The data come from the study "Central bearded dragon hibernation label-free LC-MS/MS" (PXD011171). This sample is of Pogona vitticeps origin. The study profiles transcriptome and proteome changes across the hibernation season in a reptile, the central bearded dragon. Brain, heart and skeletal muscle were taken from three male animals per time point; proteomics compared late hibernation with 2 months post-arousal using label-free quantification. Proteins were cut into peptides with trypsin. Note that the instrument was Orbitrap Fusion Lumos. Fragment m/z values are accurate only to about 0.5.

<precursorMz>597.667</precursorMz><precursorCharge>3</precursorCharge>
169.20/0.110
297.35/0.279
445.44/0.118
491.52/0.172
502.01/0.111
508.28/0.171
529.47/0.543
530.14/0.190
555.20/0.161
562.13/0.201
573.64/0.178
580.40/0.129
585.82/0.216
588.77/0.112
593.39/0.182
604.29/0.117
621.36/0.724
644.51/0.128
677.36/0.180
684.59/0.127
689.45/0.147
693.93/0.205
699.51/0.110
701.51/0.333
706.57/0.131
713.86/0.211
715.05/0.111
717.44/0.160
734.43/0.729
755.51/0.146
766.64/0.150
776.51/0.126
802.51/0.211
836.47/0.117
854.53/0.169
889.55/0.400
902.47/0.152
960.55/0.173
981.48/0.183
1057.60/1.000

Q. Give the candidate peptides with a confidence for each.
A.
1. GAHQNIIPASTGAAKAVGK (almost certain, 99%)

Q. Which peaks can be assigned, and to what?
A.
| m/z | ion |
|---|---|
| 644.51 | y7 |
| 701.51 | y8 +G |
| 802.51 | y9 +T |
| 889.55 | y10 +S |
| 445.44 | y10++ |
| 297.35 | y10+++ |
| 960.55 | y11 +A |
| 1057.60 | y12 +P |
| 529.47 | y12++ |
| 585.82 | y13++ +I |
| 699.51 | y15++ +NI |
| 555.20 | y17+++ +HQ |
| 508.28 | b5 |
| 621.36 | b6 +I |
| 734.43 | b7 +I |
| 902.47 | b9 +PA |
| 530.14 | b17+++ |
| 604.29 | b6-NH3 |
| 717.44 | b7-NH3 |
| 593.39 | a6 |